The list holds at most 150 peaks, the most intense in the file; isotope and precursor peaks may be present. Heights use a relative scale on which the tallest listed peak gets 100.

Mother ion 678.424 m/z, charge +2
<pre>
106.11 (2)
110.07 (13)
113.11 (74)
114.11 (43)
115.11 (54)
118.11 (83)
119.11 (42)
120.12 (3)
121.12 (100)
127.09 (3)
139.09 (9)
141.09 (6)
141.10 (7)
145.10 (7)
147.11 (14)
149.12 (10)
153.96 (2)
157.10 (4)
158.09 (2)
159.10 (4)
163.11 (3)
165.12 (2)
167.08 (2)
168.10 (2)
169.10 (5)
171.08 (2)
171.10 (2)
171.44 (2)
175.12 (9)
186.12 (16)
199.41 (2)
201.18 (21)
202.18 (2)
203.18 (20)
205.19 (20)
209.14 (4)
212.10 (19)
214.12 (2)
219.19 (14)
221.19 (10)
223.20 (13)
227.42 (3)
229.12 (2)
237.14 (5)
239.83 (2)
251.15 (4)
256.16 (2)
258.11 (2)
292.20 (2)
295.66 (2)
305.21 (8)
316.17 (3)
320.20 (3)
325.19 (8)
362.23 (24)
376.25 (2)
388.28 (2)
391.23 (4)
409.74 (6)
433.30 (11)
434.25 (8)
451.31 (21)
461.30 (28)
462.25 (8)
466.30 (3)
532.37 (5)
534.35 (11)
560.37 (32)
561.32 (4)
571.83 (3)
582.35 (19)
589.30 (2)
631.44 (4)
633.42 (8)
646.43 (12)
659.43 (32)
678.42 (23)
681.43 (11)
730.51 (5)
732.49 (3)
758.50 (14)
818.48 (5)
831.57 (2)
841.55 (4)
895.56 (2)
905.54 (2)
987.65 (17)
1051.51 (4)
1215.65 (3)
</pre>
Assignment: [+304.2054]-GVVVVM[+15.9949]K[+304.2054] [0.98]
Molecular formula: C47[13C]14H110N14[15N]2O15S
Share of listed intensity explained: 60%
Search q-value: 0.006
Observed mass: 1354.833 Da
What each peak is:
| m/z | ion |
|---|---|
| 451.31 | y1 |
| 895.56 | y5 |
| 362.23 | b1 |
| 461.30 | b2 |
| 560.37 | b3 |
| 659.43 | b4 |
| 758.50 | b5 |
| 905.54 | b6 |
| 534.35 | y2-CH4SO |
| 633.42 | y3-CH4SO |
| 732.49 | y4-CH4SO |
| 841.55 | b6-CH4SO |
| 433.30 | a2 |
| 532.37 | a3 |
| 631.44 | a4 |
| 730.51 | a5 |
| 646.43 | precursor-CH4SO 2+ |
| 305.21 | intact tag |
| 113.11 | tag reporter |
| 114.11 | tag reporter |
| 115.11 | tag reporter |
| 118.11 | tag reporter |
| 119.11 | tag reporter |
| 120.12 | tag reporter |
| 121.12 | tag reporter |

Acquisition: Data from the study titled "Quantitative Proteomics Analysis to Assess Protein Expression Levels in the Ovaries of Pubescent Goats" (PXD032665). The material is from Capra hircus. The digesting enzyme was trypsin. Spectrometer: Q Exactive HF.